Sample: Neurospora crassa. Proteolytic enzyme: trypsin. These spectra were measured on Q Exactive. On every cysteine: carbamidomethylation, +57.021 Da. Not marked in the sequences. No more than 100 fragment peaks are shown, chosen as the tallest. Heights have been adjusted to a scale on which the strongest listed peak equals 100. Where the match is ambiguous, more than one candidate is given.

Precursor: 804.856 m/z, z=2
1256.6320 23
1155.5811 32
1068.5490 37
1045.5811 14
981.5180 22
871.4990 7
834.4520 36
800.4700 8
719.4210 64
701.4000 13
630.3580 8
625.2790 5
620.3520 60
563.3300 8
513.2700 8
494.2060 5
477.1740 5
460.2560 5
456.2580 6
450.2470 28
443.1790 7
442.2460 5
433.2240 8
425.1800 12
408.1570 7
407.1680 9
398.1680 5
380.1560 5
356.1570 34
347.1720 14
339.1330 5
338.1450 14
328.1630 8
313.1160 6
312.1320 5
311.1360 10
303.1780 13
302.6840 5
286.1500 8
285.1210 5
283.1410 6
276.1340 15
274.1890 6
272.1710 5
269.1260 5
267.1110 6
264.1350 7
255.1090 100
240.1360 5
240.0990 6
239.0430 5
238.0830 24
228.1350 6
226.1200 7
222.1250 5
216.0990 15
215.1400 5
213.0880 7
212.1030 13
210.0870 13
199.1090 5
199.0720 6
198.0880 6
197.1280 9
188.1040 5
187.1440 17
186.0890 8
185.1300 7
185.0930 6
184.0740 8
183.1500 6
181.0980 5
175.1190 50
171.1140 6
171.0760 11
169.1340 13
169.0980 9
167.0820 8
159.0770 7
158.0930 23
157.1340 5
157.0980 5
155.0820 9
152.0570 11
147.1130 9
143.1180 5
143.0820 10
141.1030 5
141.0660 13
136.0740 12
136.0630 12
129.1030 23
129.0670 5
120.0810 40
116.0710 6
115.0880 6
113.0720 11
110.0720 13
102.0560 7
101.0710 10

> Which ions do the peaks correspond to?
* 175.1190 = y1
* 303.1780 = y2
* 450.2470 = y3
* 563.3300 = y4
* 620.3520 = y5
* 719.4210 = y6
* 834.4520 = y7
* 981.5180 = y8
* 1068.5490 = y9
* 1155.5811 = y10
* 1256.6320 = y11
* 239.0430 = b2
* 158.0930 = y1-NH3
* 286.1500 = y2-NH3
* 433.2240 = y3-NH3
* 141.0660 = b2-H3PO4
* 255.1090 = b3-H3PO4
* 356.1570 = b4-H3PO4
* 129.1030 = int. VG-CO
* 143.1180 = int. GL-CO
* 157.0980 = int. VG
* 171.1140 = int. GL
* 186.0890 = int. AN
* 188.1040 = int. NT-CO
* 198.0880 = int. NT-H2O
* 216.0990 = int. NT
* 276.1340 = int. FQ
* 101.0710 = Imm-Q
* 120.0810 = Imm-F

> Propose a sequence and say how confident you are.
1. S(ph)ANTSSFDVGLFQR, near certain

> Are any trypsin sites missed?
Missed cleavages: none.

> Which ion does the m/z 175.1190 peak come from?
The ion observed at m/z 175.1190 is y1. It represents the last residue (R), charge 1+.

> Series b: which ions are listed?
b2.